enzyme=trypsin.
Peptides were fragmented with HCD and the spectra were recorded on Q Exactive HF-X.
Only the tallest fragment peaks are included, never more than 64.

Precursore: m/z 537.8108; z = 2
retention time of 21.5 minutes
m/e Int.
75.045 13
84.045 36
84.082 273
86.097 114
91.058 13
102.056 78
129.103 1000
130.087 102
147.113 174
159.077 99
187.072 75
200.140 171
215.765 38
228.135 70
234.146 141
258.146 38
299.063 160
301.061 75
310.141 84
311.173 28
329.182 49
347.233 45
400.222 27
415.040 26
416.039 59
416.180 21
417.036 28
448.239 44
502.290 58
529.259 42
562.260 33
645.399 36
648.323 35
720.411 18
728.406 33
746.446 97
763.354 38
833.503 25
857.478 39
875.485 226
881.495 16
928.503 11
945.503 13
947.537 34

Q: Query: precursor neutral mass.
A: Evaluating 2 × (m/z − 1.00728) gives 1073.607 Da.

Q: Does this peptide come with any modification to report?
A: Modifications to report: none.

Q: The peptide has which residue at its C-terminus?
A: Lysine, i.e. K.

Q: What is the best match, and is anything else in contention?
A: {"AKETANIISK": "99%"}

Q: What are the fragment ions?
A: 84.045 [E-H2O immonium]; 84.082 [K-NH3 immonium]; 86.097 [L/I immonium]; 102.056 [E immonium]; 129.103 [y1-H2O]; 130.087 [y1-NH3]; 147.113 [y1]; 200.140 [b2]; 234.146 [y2]; 311.173 [b3-H2O]; 329.182 [b3]; 347.233 [y3]; 400.222 [internal TANI]; 416.180 [internal ETAN]; 502.290 [y9++]; 645.399 [y6]; 728.406 [b7]; 746.446 [y7]; 857.478 [y8-H2O]; 875.485 [y8]; 928.503 [b9]

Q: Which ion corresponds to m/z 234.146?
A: At m/z 234.146 the ion is y2, which denotes the last 2 residues (SK), charge 1+.

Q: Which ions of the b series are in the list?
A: b2, b3, b7 and b9.

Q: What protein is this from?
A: Serine/threonine-protein phosphatase PGAM5, mitochondrial (PF3D7_0413500, Q8I1V2), residues 161 to 170.

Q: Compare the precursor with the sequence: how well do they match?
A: The calculated m/z equals 537.8113; accordingly, the error equals -1.0 ppm.